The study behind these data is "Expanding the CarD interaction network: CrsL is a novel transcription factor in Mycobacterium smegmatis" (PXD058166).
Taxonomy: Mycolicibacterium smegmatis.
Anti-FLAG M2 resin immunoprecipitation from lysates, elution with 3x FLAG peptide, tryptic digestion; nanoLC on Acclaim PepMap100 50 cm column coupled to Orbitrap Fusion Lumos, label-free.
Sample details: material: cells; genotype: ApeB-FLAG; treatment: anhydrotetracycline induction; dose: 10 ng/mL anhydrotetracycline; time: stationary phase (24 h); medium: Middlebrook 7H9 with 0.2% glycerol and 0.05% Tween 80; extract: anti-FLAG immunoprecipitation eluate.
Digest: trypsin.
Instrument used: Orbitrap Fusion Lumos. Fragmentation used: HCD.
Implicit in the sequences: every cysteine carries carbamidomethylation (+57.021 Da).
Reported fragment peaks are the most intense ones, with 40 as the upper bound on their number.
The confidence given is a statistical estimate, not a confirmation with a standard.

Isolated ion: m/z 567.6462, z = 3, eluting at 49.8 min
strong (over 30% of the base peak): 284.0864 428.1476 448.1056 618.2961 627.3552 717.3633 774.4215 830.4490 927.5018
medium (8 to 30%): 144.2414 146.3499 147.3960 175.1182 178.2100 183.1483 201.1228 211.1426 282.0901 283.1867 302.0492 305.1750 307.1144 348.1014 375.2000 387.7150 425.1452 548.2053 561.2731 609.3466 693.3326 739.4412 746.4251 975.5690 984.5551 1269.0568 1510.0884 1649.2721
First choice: ARGLQTFPLVGWAER
How sure: 0.99
Modifications: none; Calculated monoisotopic mass: 1699.9158 Da; Precursor error: +0.6 ppm; Share of listed intensity explained: 56%; Bond coverage: 8 of 14; Protein match: KsdD-like steroid dehydrogenase MSMEG_5835 (MSMEG_5835, A0R4H4); Residues: 110-124; Taxon: Mycolicibacterium smegmatis; Measured neutral mass: 1699.917 Da; Order not fixed by the main ion series: A1-T6, A13-E14
Fragment ions:
y1	175.12
y3	375.20
y4	561.27
y5	618.30
y6	717.36
y7	830.45
y8	927.50
b6	627.36
b7	774.42
b7^2	387.72
b9	984.56
b6-H2O	609.35
b6-H2O^2	305.18
a7	746.43
PL-CO internal	183.15
PL internal	211.14